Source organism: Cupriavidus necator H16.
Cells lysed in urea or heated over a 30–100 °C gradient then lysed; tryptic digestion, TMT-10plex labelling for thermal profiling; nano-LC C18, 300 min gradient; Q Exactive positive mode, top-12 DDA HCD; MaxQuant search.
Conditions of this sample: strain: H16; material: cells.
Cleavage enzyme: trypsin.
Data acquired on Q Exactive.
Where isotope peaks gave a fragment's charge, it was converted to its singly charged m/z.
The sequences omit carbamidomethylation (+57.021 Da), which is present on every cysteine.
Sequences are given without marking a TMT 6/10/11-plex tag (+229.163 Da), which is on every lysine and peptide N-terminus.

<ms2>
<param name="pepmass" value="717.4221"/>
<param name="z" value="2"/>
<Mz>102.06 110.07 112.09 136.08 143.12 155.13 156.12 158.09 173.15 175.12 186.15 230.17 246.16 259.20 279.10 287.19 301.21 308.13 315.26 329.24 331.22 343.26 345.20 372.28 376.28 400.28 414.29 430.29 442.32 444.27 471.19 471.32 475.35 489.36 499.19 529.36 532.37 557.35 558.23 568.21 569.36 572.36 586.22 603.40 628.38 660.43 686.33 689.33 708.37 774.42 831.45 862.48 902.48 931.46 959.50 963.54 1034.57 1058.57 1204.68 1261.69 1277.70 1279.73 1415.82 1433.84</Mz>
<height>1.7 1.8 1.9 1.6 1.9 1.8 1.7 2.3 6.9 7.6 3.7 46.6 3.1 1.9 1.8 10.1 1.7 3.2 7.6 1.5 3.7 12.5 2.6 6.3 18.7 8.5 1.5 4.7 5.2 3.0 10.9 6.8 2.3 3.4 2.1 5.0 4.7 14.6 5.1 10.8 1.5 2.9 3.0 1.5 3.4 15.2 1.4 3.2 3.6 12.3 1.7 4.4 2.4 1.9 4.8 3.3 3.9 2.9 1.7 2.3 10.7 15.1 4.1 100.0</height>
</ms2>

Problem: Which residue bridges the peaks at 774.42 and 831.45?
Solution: The residue mass of glycine (G) is 57.02, which matches the gap of 57.03.

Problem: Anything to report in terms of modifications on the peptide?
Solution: None.

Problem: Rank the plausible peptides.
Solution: GIATSDGAGVK
Confidence in the match: 0.99

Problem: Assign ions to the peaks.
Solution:
y1: 376.28
y2: 475.35
y3: 532.37
y4: 603.40
y5: 660.43
y7: 862.48
y8: 963.54
y9: 1034.57
b1: 287.19
b2: 400.28
b3: 471.32
b4: 572.36
b6: 774.42
b7: 831.45
b8: 902.48
b9: 959.50
b10: 1058.57
a1: 259.20
a2: 372.28
p: 1433.84
tag ion: 230.17

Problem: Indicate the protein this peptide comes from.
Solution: Pirin family protein (H16_A0939, Q0KD36), residues 31 to 41.

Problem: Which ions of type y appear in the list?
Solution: y1, y2, y3, y4, y5, y7, y8 and y9.

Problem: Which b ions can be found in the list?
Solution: b1, b2, b3, b4, b6, b7, b8, b9 and b10.

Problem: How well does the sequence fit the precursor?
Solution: The calculated m/z comes out at 717.4218, for an error of +0.4 ppm.